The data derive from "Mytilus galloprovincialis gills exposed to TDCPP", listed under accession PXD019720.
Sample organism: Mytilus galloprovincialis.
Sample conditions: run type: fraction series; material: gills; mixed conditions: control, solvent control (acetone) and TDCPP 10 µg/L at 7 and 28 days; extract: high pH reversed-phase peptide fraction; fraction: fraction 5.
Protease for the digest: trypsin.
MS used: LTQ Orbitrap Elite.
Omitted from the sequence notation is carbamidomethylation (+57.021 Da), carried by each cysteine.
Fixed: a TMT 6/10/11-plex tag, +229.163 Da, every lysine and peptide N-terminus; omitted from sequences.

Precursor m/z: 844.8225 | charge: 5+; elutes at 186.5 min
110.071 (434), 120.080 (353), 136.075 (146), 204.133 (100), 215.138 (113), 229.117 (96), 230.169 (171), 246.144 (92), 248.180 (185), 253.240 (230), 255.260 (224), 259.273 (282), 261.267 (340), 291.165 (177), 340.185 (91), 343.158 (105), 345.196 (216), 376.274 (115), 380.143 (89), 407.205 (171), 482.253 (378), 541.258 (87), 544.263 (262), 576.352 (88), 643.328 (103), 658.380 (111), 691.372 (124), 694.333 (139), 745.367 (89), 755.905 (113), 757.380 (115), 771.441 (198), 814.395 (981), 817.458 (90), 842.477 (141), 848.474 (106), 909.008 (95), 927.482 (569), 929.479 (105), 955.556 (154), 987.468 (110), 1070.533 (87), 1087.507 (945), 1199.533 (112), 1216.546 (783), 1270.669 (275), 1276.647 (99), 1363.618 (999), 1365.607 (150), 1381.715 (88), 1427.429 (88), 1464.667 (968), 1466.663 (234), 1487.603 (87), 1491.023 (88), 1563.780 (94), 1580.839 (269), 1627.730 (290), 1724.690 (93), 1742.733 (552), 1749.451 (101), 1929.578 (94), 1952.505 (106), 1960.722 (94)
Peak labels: imm(H) (110.071); imm(F) (120.080); imm(Y) (136.075); internal LT (215.138); internal VE (229.117); intact tag (230.169); internal DGGL (343.158); b1 (345.196); internal DYT (380.143); y3 (407.205); b2 (482.253); y4 (544.263); y5 (643.328); b8^2+ (691.372); b4 (694.333); y6 (757.380); y7 (814.395); y8 (927.482); y9 (1087.507); y10-17 (1199.533); y10 (1216.546); y11 (1363.618); y12 (1464.667); b10 (1580.839); y13 (1627.730)
Suggested sequence: DHPDKTTQQALVELTDGGLDYTFECIGNVHTMR (prob. 99%)
Modifications: only the fixed ones
Precursor mass error: +1.0 ppm
Intensity explained: 61%
Neutral mass: 4219.076 Da